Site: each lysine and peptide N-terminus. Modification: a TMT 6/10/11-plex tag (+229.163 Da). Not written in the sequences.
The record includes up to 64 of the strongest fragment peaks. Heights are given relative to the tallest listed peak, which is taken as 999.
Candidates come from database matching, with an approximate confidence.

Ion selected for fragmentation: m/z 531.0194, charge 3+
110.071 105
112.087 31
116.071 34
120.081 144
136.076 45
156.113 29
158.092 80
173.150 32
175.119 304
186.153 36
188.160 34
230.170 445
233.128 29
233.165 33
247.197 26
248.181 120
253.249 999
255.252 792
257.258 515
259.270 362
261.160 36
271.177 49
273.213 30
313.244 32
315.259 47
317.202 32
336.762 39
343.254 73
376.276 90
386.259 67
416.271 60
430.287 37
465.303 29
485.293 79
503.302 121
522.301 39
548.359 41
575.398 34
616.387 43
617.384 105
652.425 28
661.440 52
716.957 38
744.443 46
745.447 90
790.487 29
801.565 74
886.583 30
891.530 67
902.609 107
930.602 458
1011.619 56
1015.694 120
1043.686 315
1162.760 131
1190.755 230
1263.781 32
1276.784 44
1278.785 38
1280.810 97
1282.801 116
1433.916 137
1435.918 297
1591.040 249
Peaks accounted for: 112.087 R-NH3 immonium; 120.081 F immonium; 158.092 y1-NH3; 175.119 y1; 230.170 intact tag; 271.177 y2-NH3; 315.259 a1; 343.254 b1; 548.359 y4; 616.387 y8-NH3^2; 652.425 b7^2; 661.440 y5; 790.487 y6; 801.565 b3; 891.530 y7; 902.609 a4; 930.602 b4; 1015.694 a5; 1043.686 b5; 1162.760 a6; 1190.755 b6; 1591.040 p
Proposed peptide: LKTEIFILR (high)
Modified residues: only the fixed ones; Calculated monoisotopic mass: 1590.0274 Da; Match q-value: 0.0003; Residues whose order the peaks leave open: none

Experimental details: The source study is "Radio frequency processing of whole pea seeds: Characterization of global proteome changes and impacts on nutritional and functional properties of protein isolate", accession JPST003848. Organism of origin: Lathyrus oleraceus subsp. oleraceus. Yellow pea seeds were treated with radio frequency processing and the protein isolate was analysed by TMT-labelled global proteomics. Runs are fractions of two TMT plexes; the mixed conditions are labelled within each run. Experimental condition: material: seed protein isolate. enzyme=trypsin. Which instrument? Q Exactive.